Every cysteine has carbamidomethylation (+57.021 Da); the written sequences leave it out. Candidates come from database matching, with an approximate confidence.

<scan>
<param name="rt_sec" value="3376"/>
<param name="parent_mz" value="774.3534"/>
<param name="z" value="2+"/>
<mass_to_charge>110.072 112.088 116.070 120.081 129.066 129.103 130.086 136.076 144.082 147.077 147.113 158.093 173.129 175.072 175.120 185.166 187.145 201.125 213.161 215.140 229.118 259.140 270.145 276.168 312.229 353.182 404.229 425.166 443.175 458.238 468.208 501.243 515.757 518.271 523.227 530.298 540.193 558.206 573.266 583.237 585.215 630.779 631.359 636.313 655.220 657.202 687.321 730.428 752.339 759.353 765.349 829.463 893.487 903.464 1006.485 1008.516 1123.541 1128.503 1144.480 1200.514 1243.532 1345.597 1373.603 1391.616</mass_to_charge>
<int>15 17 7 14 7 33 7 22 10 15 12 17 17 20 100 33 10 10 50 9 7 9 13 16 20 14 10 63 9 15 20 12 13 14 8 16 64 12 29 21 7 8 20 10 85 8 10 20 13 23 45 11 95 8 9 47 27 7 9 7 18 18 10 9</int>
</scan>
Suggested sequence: SSIDDDYVLNQTR, carrying a sodium ion in place of a proton (+21.982 Da) at an undetermined site [90%]
Neutral mass: 1546.692 Da
Peak identities: {"y1": 175.120, "y2": 276.168, "y3": 404.229, "y4": 518.271, "y5": 631.359, "y6": 730.428, "y7": 893.487, "y8": 1008.516, "y9": 1123.541, "y10^2": 630.779, "y11^2": 687.321, "b2": 175.072, "b4": 425.166, "b5": 540.193, "b6": 655.220, "b10": 1144.480, "y1-NH3": 158.093, "y2-NH3": 259.140, "y4-NH3": 501.243, "y10-NH3": 1243.532, "b3-H2O": 270.145, "a2": 147.077, "p-H2O^2": 765.349, "SI-CO internal": 173.129, "VL-CO internal": 185.166, "SI internal": 201.125, "VL internal": 213.161, "R-NH3 immonium": 112.088, "Y immonium": 136.076}

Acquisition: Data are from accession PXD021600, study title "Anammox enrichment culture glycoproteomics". The study covers Candidatus Kuenenia stuttgartensis and Candidatus Brocadia sapporoensis. Conditions of this sample: material: enrichment culture biomass. The peptides result from digestion with trypsin. Which instrument and fragmentation? Q Exactive and HCD.